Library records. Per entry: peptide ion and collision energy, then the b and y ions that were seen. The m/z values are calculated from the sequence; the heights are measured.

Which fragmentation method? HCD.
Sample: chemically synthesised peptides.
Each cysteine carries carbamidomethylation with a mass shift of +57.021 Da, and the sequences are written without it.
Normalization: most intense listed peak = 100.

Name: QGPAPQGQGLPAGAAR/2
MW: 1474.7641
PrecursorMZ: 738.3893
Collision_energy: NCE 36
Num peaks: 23
175.12 9 y1+
186.09 6 b2+
246.16 4 y2+
283.14 28 b3+
317.19 2 y3+
354.18 6 b4+
374.21 7 y4+
445.25 4 y5+
451.23 4 b5+
542.30 73 y6+
561.80 34 y12++
579.29 1 b6+
597.32 2 y13++
636.31 1 b7+
645.85 3 y14++
655.39 8 y7+
712.41 40 y8+
840.47 14 y9+
897.49 69 y10+
1025.55 17 y11+
1122.60 100 y12+
1193.64 9 y13+
1290.69 7 y14+

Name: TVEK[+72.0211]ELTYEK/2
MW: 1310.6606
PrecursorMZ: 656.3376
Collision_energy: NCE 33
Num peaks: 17
147.11 17 y1+
201.12 52 b2+
276.16 16 y2+
330.17 25 b3+
439.22 32 y3+
491.76 5 y7++
530.28 4 b4+
540.27 46 y4+
556.28 3 y8++
605.81 2 y9++
653.35 35 y5+
659.32 7 b5+
772.41 2 b6+
782.39 48 y6+
982.51 39 y7+
1111.55 100 y8+
1210.62 3 y9+

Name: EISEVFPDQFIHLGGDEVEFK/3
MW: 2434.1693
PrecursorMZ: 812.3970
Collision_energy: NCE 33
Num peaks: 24
147.11 42 y1+
243.13 40 b2+
294.18 65 y2+
330.17 12 b3+
423.22 17 y3+
459.21 17 b4+
522.29 13 y4+
558.28 8 b5+
565.78 8 y10++
651.33 16 y5+
759.88 30 y13++
778.39 25 b13++
817.40 11 y14++
823.38 7 y7+
865.92 100 y15++
880.40 63 y8+
939.46 64 y16++
993.49 47 y9+
1053.51 10 y18++
1097.03 11 y19++
1130.55 79 y10+
1243.63 21 y11+
1390.70 14 y12+
1730.84 21 y15+

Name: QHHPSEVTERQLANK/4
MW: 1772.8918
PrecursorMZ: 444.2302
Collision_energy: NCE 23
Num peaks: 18
147.11 5 y1+
261.16 2 y2+
266.12 2 b2+
294.14 2 b5++
332.19 1 y3+
353.54 1 y9+++
365.22 2 y6++
403.18 14 b3+
429.74 2 y7++
457.91 100 y12+++
480.27 17 y8++
503.60 5 y13+++
529.80 13 y9++
543.27 3 b14+++
549.29 8 y14+++
594.32 15 y10++
637.84 10 y11++
686.36 8 y12++

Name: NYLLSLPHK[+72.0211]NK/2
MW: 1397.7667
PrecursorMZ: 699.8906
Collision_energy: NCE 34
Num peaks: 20
147.11 16 y1+
261.16 5 y2+
278.11 52 b2+
348.20 2 y5++
391.20 62 b3+
404.74 1 y6++
448.25 1 y7++
461.27 20 y3+
504.28 3 b4+
504.80 3 y8++
561.34 3 y9++
591.31 1 b5+
598.33 14 y4+
642.87 1 y10++
695.38 100 y5+
808.47 14 y6+
895.50 46 y7+
1008.58 44 y8+
1121.67 28 y9+
1138.63 1 b9+

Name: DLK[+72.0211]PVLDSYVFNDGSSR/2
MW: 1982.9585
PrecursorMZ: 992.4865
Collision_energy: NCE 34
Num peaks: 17
175.12 16 y1+
229.12 13 b2+
406.20 34 y4+
429.23 43 b3+
521.23 28 y5+
625.36 4 b5+
635.27 9 y6+
782.34 20 y7+
878.43 4 y15++
881.41 18 y8+
940.50 5 b8+
1044.47 15 y9+
1131.51 34 y10+
1246.53 31 y11+
1359.62 28 y12+
1458.69 6 y13+
1555.74 100 y14+

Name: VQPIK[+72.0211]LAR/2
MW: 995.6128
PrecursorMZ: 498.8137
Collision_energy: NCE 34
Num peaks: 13
175.12 8 y1+
228.13 14 b2+
246.16 2 y2+
280.18 1 y4++
325.19 1 b3+
336.72 1 y5++
359.24 5 y3+
385.25 22 y6++
559.36 16 y4+
672.44 8 y5+
751.47 1 b6+
769.49 100 y6+
897.55 1 y7+